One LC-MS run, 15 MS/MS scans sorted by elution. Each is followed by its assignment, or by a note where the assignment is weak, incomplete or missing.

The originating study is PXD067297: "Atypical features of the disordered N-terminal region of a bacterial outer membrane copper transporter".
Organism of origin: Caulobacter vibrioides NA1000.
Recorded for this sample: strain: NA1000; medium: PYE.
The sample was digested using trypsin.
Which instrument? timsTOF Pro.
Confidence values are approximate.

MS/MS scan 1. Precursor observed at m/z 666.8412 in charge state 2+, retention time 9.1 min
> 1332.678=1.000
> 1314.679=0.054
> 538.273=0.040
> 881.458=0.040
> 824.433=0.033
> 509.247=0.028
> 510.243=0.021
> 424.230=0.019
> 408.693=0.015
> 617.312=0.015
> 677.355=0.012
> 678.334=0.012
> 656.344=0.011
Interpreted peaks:
ion	m/z
precursor	1332.678
y12 2+	538.273
y11	881.458
y10	824.433
b5	509.247
y14 2+	617.312
y8	656.344
Suggested sequence: VTGH[Carbamidomethyl]GPAPAGGGAAR [40%]

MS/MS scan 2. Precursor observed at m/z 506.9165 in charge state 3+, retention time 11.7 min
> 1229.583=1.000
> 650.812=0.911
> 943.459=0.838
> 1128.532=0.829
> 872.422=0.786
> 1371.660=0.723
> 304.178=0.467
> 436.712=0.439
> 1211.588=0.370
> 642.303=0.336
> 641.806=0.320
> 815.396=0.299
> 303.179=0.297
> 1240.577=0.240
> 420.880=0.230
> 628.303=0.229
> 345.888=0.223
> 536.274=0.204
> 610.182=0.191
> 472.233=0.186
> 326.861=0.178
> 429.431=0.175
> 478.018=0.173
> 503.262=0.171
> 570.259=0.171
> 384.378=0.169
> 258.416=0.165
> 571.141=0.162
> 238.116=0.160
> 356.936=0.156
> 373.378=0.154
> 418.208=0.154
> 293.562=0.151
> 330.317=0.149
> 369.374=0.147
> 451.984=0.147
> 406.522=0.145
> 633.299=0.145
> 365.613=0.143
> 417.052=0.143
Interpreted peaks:
ion	m/z
y11	1229.583
y12 2+	650.812
y8	943.459
y10	1128.532
y7	872.422
y13	1371.660
y7 2+	436.712
y11-H2O	1211.588
y12-NH3 2+	642.303
y12-H2O 2+	641.806
y6	815.396
y2	303.179
y8 2+	472.233
y3	418.208
Suggested sequence: FAATGQAGPK[Carbamidomethyl]DDQR [70%]

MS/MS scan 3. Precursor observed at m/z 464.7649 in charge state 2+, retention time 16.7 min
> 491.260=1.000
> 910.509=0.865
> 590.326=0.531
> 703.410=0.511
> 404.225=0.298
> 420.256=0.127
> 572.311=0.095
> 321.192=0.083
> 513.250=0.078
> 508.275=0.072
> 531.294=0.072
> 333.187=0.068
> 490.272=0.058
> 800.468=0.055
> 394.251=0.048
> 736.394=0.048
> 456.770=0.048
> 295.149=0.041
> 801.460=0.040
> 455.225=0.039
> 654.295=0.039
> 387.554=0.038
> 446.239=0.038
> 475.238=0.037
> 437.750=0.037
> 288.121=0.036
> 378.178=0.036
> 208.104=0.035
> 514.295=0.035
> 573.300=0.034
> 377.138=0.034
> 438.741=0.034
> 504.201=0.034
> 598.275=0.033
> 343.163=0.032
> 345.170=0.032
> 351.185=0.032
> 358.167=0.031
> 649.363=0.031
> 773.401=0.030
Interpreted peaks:
ion	m/z
y5	491.260
y6	590.326
y7	703.410
y4	404.225
b4-H2O	420.256
y6-H2O	572.311
b3-H2O	321.192
b5-NH3	508.275
y3	333.187
y8	800.468
b8-H2O	736.394
y6-NH3	573.300
b7-H2O	649.363
Suggested sequence: QPLVSAASR [99%]
Precursor mass error: +1.6 ppm
Backbone bonds with an ion: 6 of 8
Protein: DUF3617 domain-containing protein (CCNA_00698, A0A0H3C5D3)

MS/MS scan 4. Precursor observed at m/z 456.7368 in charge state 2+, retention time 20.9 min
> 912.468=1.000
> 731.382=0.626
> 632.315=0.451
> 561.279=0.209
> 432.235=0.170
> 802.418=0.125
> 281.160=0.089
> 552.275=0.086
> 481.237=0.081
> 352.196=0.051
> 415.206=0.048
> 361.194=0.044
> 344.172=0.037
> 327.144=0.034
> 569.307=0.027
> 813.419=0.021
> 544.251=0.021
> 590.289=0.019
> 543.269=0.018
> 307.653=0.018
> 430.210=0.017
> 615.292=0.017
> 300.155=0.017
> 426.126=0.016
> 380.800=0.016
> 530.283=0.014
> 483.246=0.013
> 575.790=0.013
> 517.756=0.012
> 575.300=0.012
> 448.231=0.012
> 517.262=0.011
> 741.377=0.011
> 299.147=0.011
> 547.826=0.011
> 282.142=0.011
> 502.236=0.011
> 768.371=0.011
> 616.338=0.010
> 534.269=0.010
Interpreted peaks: no ion series assigned
Suggested sequence: unknown

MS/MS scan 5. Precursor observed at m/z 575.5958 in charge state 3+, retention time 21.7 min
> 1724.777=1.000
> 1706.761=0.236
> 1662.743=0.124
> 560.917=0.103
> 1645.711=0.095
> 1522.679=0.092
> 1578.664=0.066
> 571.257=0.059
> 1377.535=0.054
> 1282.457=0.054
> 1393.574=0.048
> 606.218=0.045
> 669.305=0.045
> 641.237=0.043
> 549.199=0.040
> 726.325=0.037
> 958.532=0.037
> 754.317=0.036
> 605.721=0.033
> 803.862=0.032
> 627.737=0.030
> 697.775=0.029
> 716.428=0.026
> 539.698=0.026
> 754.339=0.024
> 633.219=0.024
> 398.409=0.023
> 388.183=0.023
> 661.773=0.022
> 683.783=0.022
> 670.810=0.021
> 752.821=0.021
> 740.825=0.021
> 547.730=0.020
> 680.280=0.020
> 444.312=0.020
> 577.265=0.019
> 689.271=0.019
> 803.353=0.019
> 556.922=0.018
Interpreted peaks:
ion	m/z
precursor	1724.777
y14	1522.679
b15	1578.664
b13-NH3	1377.535
y12 2+	669.305
y13 2+	726.325
y9	958.532
y15-NH3 2+	803.862
y7	716.428
b4	388.183
y4	444.312
y15-H2O 2+	803.353
Suggested sequence: TTANPEDNQSNAILAK with a calcium ion in place of two protons (+37.947 Da) (unlocalised) [40%]

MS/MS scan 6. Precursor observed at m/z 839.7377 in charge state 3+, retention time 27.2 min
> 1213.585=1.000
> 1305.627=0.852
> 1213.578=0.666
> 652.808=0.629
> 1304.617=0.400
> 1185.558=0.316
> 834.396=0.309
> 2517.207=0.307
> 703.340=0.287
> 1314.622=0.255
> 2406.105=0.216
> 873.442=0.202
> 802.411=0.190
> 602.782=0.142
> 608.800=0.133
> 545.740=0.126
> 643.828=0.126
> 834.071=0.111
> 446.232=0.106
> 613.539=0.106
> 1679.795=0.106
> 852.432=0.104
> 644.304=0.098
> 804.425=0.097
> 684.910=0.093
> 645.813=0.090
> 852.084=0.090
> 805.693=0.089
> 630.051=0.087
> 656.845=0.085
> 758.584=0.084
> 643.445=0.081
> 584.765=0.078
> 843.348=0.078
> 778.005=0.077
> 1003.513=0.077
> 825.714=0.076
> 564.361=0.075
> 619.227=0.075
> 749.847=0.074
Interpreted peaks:
ion	m/z
y11	1213.578
b12 2+	652.808
b12	1304.617
b11-H2O	1185.558
y6	703.340
y12	1314.622
y8	873.442
y7	802.411
b10 2+	545.740
precursor-NH3 3+	834.071
y4	446.232
b12-NH3 2+	644.304
b14-H2O 2+	749.847
Suggested sequence: KAMEQQN[Deamidated]GTTLTPDQAVEQGVDR [70%]; else KAMEQ[Deamidated]QNGTTLTPDQAVEQGVDR [10%]; else KAMEQQ[Deamidated]NGTTLTPDQAVEQGVDR [10%]
Protein: Parvulin-like PPIase (CCNA_01971, A0A0H3C975)

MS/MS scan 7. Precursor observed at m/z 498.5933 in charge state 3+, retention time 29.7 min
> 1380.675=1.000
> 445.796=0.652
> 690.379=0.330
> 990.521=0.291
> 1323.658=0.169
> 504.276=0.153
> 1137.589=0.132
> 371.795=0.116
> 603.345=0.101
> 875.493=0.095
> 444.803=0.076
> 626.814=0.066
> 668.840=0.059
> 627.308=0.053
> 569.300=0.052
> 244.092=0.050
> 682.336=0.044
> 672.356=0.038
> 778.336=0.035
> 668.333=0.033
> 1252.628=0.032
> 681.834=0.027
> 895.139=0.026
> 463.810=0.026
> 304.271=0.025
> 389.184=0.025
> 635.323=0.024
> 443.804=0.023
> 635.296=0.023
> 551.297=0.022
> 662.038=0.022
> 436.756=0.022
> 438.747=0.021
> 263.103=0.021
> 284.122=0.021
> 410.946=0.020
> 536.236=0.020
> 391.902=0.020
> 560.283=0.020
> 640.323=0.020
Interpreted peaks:
ion	m/z
y12	1380.675
y6	690.379
y8	990.521
y11	1323.658
y4	504.276
y9	1137.589
y5	603.345
y7	875.493
y10 2+	626.814
y9 2+	569.300
GAD internal	244.092
y12-NH3 2+	682.336
y10	1252.628
y12-H2O 2+	681.834
DF internal	263.103
Suggested sequence: IGADFDK[Carbamidomethyl]SVESIR [75%]

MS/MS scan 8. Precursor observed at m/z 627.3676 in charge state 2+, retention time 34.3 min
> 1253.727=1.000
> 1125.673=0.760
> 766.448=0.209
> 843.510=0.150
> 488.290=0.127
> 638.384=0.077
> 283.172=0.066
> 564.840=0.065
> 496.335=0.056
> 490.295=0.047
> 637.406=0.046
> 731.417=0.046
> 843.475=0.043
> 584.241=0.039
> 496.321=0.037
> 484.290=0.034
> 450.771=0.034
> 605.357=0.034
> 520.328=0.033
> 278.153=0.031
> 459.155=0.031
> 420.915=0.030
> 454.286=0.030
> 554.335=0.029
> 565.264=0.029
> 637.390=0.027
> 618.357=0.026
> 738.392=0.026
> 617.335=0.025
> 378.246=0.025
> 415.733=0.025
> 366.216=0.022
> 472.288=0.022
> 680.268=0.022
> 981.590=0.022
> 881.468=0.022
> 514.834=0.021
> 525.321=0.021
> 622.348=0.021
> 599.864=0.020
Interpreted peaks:
ion	m/z
precursor	1253.727
y9	1125.673
b7	766.448
y7	843.510
y4	488.290
b6	637.406
y2	278.153
y9-H2O 2+	554.335
y5	617.335
Suggested sequence: GAPK[Carbamidomethyl]LLEPIMK [75%]

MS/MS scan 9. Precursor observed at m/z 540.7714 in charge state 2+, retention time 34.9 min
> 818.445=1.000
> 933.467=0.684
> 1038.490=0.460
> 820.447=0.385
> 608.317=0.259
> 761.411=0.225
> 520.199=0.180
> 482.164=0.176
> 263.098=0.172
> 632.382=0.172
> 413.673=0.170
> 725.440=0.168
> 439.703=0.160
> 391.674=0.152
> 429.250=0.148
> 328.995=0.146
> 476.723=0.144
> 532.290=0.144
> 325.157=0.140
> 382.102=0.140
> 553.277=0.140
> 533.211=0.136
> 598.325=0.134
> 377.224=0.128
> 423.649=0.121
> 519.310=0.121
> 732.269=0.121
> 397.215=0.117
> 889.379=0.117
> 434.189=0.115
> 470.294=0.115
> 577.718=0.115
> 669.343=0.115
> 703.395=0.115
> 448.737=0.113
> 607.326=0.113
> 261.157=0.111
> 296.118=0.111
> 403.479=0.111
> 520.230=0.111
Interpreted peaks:
ion	m/z
y8	818.445
y9	933.467
y7	761.411
b5	520.199
b2	263.098
y6	632.382
Suggested sequence: FDGEAFGPLK [75%]; else FDGEAFGPIK [20%]

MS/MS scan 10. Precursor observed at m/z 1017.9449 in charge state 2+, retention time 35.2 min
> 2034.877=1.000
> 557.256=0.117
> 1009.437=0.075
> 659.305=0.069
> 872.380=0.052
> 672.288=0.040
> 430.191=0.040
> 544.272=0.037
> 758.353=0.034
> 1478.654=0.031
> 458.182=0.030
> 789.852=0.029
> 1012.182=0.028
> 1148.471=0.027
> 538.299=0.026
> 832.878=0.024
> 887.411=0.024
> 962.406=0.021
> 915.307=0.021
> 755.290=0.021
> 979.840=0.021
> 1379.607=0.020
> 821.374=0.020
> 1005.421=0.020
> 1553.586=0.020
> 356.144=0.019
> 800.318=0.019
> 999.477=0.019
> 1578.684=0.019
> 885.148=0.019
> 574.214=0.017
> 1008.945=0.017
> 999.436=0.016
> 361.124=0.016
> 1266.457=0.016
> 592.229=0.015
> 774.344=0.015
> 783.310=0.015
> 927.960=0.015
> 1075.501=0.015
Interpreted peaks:
ion	m/z
precursor	2034.877
b6	557.256
precursor-NH3 2+	1009.437
y6	659.305
b9	872.380
b7	672.288
a5	430.191
y5	544.272
y7	758.353
y13	1478.654
b5	458.182
b11	1148.471
y8	887.411
precursor-H2O 2+	1008.945
y9-NH3	999.436
Suggested sequence: ADDGVVDAEFEEVDDNKPA [90%]
Precursor mass error: +2.5 ppm
Backbone bonds with an ion: 8 of 18
Protein: Chaperone protein DnaK (dnaK, P20442)

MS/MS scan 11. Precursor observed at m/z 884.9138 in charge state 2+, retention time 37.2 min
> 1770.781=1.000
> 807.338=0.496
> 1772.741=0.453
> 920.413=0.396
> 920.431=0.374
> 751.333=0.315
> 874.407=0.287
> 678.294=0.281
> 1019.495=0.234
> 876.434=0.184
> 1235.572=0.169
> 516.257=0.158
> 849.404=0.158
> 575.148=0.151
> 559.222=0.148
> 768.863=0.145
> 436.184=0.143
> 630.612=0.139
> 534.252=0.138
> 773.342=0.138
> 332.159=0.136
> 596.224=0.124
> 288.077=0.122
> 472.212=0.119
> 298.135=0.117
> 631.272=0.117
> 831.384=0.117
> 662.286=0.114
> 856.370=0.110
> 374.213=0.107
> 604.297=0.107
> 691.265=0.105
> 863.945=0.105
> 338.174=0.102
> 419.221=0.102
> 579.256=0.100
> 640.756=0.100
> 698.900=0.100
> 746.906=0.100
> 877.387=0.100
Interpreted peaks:
ion	m/z
y7	807.338
y8	920.431
y6	678.294
y9	1019.495
y11	1235.572
b8	849.404
y14-H2O 2+	768.863
b5	534.252
b3-H2O	298.135
b6-H2O	631.272
b8-H2O	831.384
Suggested sequence: VDTAFDTVIENC[Carbamidomethyl]AASR [90%]
Precursor mass error: +1.9 ppm
Backbone bonds with an ion: 5 of 15
Protein: Leucyl/phenylalanyl-tRNA--protein transferase (aat, B8GWN5)

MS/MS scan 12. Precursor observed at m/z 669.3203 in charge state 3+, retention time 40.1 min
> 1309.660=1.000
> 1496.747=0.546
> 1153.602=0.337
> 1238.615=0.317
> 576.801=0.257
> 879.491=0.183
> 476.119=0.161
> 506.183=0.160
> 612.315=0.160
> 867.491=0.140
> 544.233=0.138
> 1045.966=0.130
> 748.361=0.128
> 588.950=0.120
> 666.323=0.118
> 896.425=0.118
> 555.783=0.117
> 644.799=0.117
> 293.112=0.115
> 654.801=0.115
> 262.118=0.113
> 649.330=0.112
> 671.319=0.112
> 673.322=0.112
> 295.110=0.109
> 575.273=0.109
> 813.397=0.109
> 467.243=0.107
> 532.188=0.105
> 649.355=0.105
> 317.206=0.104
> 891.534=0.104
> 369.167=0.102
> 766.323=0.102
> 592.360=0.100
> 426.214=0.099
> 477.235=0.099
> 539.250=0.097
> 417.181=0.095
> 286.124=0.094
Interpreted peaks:
ion	m/z
y13	1309.660
y12	1238.615
y14 2+	748.361
Suggested sequence: FAYEWAEGGEPHIMAVAK [60%]

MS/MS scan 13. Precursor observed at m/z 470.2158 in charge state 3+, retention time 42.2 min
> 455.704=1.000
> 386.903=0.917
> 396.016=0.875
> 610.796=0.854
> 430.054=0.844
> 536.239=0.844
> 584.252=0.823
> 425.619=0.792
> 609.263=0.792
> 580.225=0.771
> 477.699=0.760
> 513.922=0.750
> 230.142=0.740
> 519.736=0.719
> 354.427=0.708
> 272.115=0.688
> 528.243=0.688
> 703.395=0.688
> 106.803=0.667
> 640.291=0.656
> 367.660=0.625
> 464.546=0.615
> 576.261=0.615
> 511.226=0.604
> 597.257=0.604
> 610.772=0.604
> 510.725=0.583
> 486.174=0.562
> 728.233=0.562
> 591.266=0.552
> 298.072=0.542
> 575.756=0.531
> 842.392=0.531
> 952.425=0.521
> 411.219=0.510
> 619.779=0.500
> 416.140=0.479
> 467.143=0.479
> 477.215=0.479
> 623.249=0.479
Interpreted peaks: no ion series assigned
Suggested sequence: unidentified

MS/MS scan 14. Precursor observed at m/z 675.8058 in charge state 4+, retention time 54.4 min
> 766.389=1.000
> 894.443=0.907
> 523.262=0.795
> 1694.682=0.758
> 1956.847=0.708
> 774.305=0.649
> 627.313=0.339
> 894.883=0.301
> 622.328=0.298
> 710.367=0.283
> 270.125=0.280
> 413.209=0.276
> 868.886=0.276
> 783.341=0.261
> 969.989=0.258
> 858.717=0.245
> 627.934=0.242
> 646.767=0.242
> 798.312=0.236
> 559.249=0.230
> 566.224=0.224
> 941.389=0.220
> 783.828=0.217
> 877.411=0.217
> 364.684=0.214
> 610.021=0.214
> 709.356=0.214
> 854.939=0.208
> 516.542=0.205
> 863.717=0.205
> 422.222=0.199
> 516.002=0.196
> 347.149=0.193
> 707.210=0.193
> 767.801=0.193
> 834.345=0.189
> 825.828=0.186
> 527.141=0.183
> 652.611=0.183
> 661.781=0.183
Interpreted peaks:
ion	m/z
y7	766.389
y8	894.443
y4	523.262
b8-H2O	627.313
y5	622.328
y13 2+	783.828
y8-NH3	877.411
y6	709.356
y11 2+	661.781
Suggested sequence: IGGTASGTTPAYGMIDFIQGSVNYAR and an iron(III) ion in place of three protons (+52.911 Da), position not fixed by the fragments [40%]

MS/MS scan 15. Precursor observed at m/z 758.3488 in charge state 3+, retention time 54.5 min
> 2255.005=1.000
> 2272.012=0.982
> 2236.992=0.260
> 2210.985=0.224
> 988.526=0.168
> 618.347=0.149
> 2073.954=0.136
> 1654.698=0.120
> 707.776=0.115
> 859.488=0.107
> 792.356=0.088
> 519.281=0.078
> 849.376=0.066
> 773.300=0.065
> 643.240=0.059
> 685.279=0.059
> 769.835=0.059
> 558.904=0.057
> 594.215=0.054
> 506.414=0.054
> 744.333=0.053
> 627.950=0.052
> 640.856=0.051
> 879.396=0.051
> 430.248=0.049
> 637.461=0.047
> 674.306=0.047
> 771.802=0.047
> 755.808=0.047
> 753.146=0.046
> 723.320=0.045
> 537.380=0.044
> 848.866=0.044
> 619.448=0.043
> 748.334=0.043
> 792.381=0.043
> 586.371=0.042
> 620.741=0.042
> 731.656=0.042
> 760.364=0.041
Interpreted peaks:
ion	m/z
y9	988.526
y6	618.347
y18	2073.954
y8	859.488
y5	519.281
y8 2+	430.248
Suggested sequence: QAFVM[Oxidation]NPDQTVEQLVAETAK and a calcium ion in place of two protons (+37.947 Da), position not fixed by the fragments [40%]